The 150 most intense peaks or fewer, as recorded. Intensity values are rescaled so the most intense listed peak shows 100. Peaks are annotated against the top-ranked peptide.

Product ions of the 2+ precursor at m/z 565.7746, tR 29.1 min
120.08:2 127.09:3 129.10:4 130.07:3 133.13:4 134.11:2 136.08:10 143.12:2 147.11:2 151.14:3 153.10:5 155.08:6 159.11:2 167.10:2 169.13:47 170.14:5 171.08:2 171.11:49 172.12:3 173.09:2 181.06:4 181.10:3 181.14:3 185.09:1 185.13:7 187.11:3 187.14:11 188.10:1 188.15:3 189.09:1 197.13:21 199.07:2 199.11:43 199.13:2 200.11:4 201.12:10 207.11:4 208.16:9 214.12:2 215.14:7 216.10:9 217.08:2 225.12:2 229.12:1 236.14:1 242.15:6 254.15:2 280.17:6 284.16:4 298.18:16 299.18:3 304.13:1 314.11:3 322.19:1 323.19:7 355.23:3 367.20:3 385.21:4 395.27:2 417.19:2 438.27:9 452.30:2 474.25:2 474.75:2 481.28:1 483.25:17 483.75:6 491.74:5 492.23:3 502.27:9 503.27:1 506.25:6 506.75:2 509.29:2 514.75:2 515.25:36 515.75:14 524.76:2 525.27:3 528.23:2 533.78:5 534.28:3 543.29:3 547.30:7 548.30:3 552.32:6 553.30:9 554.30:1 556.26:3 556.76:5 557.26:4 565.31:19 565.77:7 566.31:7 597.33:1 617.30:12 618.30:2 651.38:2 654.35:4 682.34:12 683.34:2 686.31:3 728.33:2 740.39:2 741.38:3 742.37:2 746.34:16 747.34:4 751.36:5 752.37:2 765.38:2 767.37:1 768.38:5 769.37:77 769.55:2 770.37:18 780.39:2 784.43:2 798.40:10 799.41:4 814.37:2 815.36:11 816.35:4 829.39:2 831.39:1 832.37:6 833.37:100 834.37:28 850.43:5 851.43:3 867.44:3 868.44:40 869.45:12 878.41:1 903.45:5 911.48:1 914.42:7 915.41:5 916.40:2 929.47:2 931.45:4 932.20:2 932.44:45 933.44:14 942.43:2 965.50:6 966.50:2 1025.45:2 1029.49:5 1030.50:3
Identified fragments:
185.13	y1 +R[Label:13C(6)15N(4)]
242.15	y2 +G
355.23	y3 +L
502.27	y4 +M[Oxidation]
617.30	y5 +D
746.34	y6 +E
833.37	y7 +S
417.19	y7++
932.44	y8 +V
1029.49	y9 +P
515.25	y9++
199.11	b2 +TP
298.18	b3 +V
385.21	b4 +S
225.12	y2-NH3
438.27	y4-CH4SO
553.30	y5-CH4SO
682.34	y6-CH4SO
728.33	y6-H2O
769.37	y7-CH4SO
815.36	y7-H2O
868.44	y8-CH4SO
914.42	y8-H2O
915.41	y8-NH3
965.50	y9-CH4SO
483.25	y9-CH4SO++
506.25	y9-H2O++
181.10	b2-H2O
280.17	b3-H2O
367.20	b4-H2O
171.11	a2
533.78	prec-CH4SO++
565.77	prec++
159.11	VS-CO internal
169.13	PV-CO internal
187.11	VS internal
189.09	SE-CO internal
197.13	PV internal
199.07	SE-H2O internal
217.08	SE internal
284.16	PVS internal
170.14	PV-CO internal iso1
172.12	a2 iso1
200.11	b2 iso1
299.18	b3 iso1
483.75	y9-CH4SO++ iso1
503.27	y4 iso1
506.75	y9-H2O++ iso1
515.75	y9++ iso1
534.28	prec-CH4SO++ iso1
554.30	y5-CH4SO iso1
618.30	y5 iso1
683.34	y6-CH4SO iso1
747.34	y6 iso1
770.37	y7-CH4SO iso1
834.37	y7 iso1
869.45	y8-CH4SO iso1
933.44	y8 iso1
966.50	y9-CH4SO iso1
1030.50	y9 iso1
Match: TPVSEDM[Oxidation]LGR[Label:13C(6)15N(4)] (prob. 99%)
Theoretical neutral mass: 1129.5313 Da
Explained intensity: 71%
Cleavages seen: 9 of 9
Observed mass: 1129.535 Da
Order not shown by the fragments: none

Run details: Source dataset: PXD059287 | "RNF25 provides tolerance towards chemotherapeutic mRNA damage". Sample organism: Homo sapiens. Recorded for this sample: strain: HAP1; material: cells; dose: 5 µM; time: 4 hours; extract: diGly (ubiquitin remnant) peptide enrichment. Digestion protease: trypsin. These are HCD spectra acquired on Q Exactive Plus.